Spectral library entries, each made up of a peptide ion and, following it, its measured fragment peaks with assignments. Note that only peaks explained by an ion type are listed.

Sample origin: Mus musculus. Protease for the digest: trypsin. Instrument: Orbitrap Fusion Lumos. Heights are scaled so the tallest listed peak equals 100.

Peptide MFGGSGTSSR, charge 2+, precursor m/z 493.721
708.326  100 "y8"
251.121  71 "a2"
120.080  56 "F immonium"
855.393  27 "y9"
175.119  19 "y1"
651.305  18 "y7"
690.315  14 "y8-H2O"
507.251  12 "y5"
332.156  10 "y3-NH3"
594.283  10 "y6"
158.092  10 "y1-NH3"
245.124  10 "y2-NH3"
177.102  7 "int. FG-CO"
691.299  7 "y8-NH3"
205.097  7 "int. FG"
349.182  6 "y3"
228.097  5 "int. SGT-H2O"
262.150  5 "y2"
450.230  5 "y4"
837.383  4 "y9-H2O"
490.225  4 "y5-NH3"
262.118  4 "int. FGG"
112.087  3 "R-NH3 immonium"
279.116  3 "b2"
633.294  3 "y7-H2O"
202.082  3 "int. GGS"
336.137  3 "b3"
184.071  3 "int. GGS-H2O"
433.202  2 "y4-NH3"
246.108  2 "int. SGT"
145.060  2 "int. GS"
576.273  2 "y6-H2O"
489.241  2 "y5-H2O"
159.076  2 "int. GT"
175.071  2 "int. SS"
634.279  2 "y7-NH3"
Est. probability: 99%

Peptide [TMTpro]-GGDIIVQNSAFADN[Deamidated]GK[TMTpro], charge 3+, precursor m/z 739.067
760.450  100 "b5"
647.367  82 "b4"
534.283  65 "b3"
859.518  46 "b6"
451.319  46 "y1"
508.340  42 "y2"
305.214  35 "tag ion"
623.367  28 "y3"
120.080  20 "F immonium"
809.431  14 "y5"
202.082  9 "int. NS"
619.372  9 "a4"
228.133  8 "int. VQ"
732.455  7 "a5"
831.521  7 "a6"
362.236  6 "b1"
1027.530  5 "y7"
Est. probability: 99%

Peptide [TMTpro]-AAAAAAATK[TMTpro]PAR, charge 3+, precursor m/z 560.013
175.118  100 "y1"
305.214  45 "tag ion"
1160.702  29 "y9"
1089.665  27 "y8"
589.361  25 "b4"
1302.775  25 "y11"
376.251  22 "b1"
1231.739  22 "y10"
518.324  20 "b3"
158.092  19 "y1-NH3"
447.287  18 "b2"
343.208  18 "y3"
1018.628  17 "y7"
947.592  14 "y6"
660.398  11 "b5"
348.256  10 "a1"
326.182  9 "y3-NH3"
876.555  8 "y5"
802.472  8 "b7"
Est. probability: 99%

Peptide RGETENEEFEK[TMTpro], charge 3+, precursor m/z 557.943
451.319  100 "y1"
120.080  89 "F immonium"
816.346  68 "b7"
945.388  67 "b8"
917.393  62 "a8"
580.361  61 "y2"
788.351  56 "a7"
687.303  51 "b6"
573.261  38 "b5"
727.429  33 "y3"
562.351  31 "y2-H2O"
545.266  19 "a5"
305.214  17 "tag ion"
659.309  16 "a6"
444.219  15 "b4"
343.172  14 "b3"
799.320  12 "b7-NH3"
249.123  11 "int. EF-CO"
1064.462  11 "a9"
426.209  10 "b4-H2O"
670.278  9 "b6-NH3"
928.363  9 "b8-NH3"
226.081  8 "int. EN-H2O"
277.120  7 "int. EF"
556.234  5 "b5-NH3"
244.092  5 "int. EN"
416.224  5 "a4"
555.250  4 "b5-H2O"
856.471  4 "y4"
1092.453  4 "b9"
315.177  4 "a3"
214.129  4 "b2"
838.460  3 "y4-H2O"
669.293  3 "b6-H2O"
226.163  2 "y1++"
231.097  2 "int. ET"
197.103  2 "b2-NH3"
326.145  2 "b3-NH3"
Est. probability: 99%